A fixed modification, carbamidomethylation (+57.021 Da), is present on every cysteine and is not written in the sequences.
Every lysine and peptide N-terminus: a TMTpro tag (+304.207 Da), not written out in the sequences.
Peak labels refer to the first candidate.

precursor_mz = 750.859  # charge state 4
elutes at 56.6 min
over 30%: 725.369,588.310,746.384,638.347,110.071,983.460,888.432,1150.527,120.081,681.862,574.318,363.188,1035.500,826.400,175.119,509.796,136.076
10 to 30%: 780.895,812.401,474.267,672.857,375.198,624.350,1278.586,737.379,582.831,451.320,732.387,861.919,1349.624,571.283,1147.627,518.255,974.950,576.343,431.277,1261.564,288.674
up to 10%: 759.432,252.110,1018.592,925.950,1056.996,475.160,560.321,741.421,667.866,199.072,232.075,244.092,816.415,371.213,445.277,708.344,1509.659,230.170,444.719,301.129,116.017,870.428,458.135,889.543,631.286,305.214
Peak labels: 175.119 = y1, 375.198 = y3, 474.267 = y4, 588.310 = y5, 725.369 = y6, 363.188 = y6²⁺, 888.432 = y7, 444.719 = y7²⁺, 1035.500 = y8, 518.255 = y8²⁺, 1150.527 = y9, 1278.586 = y10, 1349.624 = y11, 1509.659 = y12, 576.343 = b2, 288.674 = b2²⁺, 889.543 = b5, 445.277 = b5²⁺, 1018.592 = b6, 509.796 = b6²⁺, 1147.627 = b7, 574.318 = b7²⁺, 638.347 = b8²⁺, 681.862 = b9²⁺, 746.384 = b10²⁺, 826.400 = b11²⁺, 861.919 = b12²⁺, 925.950 = b13²⁺, 983.460 = b14²⁺, 1056.996 = b15²⁺, 571.283 = y5-NH3, 708.344 = y6-NH3, 870.428 = y7-H2O, 1261.564 = y10-NH3, 631.286 = y10-NH3²⁺, 759.432 = b4-NH3, 672.857 = b9-H2O²⁺, 737.379 = b10-H2O²⁺, 974.950 = b14-NH3²⁺, 232.075 = internal-CA, 244.092 = internal-QD, 252.110 = internal-HN, 301.129 = internal-YH, 475.160 = internal-CAQD, 110.071 = imm(H), 120.081 = imm(F), 136.076 = imm(Y), 305.214 = intact tag
Rank 1: RDLSIEEQSECAQDFYHNVAER [99%]
Modifications: only the fixed ones; Formula: C120[13C]7H195N35[15N]2O45S; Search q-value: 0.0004; Protein: Rab5 GDP/GTP exchange factor (RABGEF1, Q9UJ41); Neutral mass: 2999.407 Da

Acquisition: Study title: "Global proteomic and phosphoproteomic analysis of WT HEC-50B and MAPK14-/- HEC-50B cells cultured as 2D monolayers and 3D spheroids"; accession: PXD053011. The sample comes from Homo sapiens. Recorded for this sample: strain: HEC-50B; material: cells; time: 12 days culture; extract: phosphopeptides (Fe-NTA enrichment); mixed conditions: wild type and MAPK14 knockout, 2D monolayer and 3D spheroid; fraction: 2. Digestion was done with trypsin. The spectra come from Orbitrap Exploris 480, and fragmentation was by HCD.